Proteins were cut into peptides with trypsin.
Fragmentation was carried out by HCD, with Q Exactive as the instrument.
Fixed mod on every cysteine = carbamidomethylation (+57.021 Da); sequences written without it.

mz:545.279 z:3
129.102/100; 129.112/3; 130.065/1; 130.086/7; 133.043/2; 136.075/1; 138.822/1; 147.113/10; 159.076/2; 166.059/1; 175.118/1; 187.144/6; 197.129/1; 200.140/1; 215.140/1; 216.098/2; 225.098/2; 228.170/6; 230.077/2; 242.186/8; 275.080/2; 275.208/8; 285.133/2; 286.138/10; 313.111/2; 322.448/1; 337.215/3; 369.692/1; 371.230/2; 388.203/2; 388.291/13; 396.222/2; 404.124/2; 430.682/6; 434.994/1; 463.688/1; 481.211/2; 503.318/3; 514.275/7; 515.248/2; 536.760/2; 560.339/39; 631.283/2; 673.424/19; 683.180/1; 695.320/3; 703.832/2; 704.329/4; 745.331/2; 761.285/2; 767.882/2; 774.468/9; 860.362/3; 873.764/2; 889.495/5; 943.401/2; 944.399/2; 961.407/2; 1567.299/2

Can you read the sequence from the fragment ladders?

Neutral precursor mass: 1632.815 Da, from m/z 545.279 at charge 3+.

Stepping through the y ions from the C-terminus, beginning from water plus a proton (19.018):
y1 147.113: +128.095 = K
y2 275.208: +128.095 = K
y3 388.291: +113.083 = L/I
y4 503.318: +115.027 = D
y5 560.339: +57.021 = G
y6 673.424: +113.085 = L/I
y7 774.468: +101.044 = T
y8 889.495: +115.027 = D
From: last y ion; to: whole peptide (MH+); difference: 744.33 = a stretch that the mass alone does not identify

b series (read from the N-terminus; start 1.007, a proton):
b2 228.170: +227.163 = a mass that would fit K + V
b3 388.203: +160.033 = C(+57.02)
b5 631.283: +243.080 = a mass that would fit D + Q, or E + N
b6 745.331: +114.048 = N
b7 860.362: +115.031 = D
b8 961.407: +101.045 = T

So far the sequence reads [227.163 Da]C[243.080 Da]NDTLGDLKK, with masses in place of the unread parts. L is written for L/I.

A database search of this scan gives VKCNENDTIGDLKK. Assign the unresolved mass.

VK weighs 227.163, for the gap of 227.163.
NE weighs 243.086, for the gap of 243.080.
The peptide's calculated mass is 1632.814 Da.

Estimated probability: 99%
What each peak is:
129.102: y1-H2O
560.339: y5
673.424: y6
388.291: y3
286.138: IGD internal
147.113: y1
774.468: y7
275.208: y2
242.186: LK internal
130.086: y1-NH3
228.170: b2
430.682: b7++
187.144: TI-CO internal
889.495: y8
860.362: b7
695.320: y12-NH3++
503.318: y4
337.215: y6++
944.399: b8-H2O M+1
767.882: y13++
943.401: b8-H2O
961.407: b8
703.832: y12++
133.043: imm C(cam)
481.211: b8++
631.283: b5
230.077: ND internal
388.203: b3
404.124: CNE internal
275.080: CN internal
745.331: b6
197.129: TI-H2O internal
215.140: TI internal